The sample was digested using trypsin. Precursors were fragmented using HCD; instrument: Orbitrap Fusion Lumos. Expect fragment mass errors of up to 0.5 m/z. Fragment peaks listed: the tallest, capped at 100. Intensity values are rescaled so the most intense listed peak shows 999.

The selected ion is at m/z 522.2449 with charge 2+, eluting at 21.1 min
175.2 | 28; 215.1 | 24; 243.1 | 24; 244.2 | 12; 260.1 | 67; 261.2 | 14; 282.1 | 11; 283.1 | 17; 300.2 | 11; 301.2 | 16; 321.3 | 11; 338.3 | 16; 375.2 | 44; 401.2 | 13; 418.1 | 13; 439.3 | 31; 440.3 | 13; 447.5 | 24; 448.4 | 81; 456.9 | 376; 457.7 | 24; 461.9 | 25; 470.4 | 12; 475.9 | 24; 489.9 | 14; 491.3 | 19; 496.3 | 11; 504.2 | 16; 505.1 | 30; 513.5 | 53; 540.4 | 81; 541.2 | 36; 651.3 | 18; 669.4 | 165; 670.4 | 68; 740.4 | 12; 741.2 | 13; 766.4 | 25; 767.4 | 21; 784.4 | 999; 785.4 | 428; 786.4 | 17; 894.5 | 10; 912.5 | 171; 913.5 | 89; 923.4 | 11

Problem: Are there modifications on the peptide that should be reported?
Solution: None.

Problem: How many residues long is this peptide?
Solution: A total of 8 residues.

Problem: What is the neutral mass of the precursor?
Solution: M = (m/z − 1.00728) × 2 = 1042.475 Da.

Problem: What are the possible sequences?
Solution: MKDETTYR (very strong, 99%)

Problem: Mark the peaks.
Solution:
175.2 → y_1
243.1 → b_2-17
260.1 → b_2
338.3 → y_2
375.2 → b_3
439.3 → y_3
456.9 → y_7^2
513.5 → precursor-18^2
540.4 → y_4
541.2 → y_4 isotope
669.4 → y_5
670.4 → y_5 isotope
766.4 → y_6-18
784.4 → y_6
785.4 → y_6 isotope
912.5 → y_7
913.5 → y_7 isotope

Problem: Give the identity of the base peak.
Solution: m/z 784.4 is due to y_6, that is, the last 6 residues (DETTYR), charge 1+.

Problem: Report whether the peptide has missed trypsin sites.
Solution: 1: after K2.

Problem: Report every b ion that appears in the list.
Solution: b2 and b3.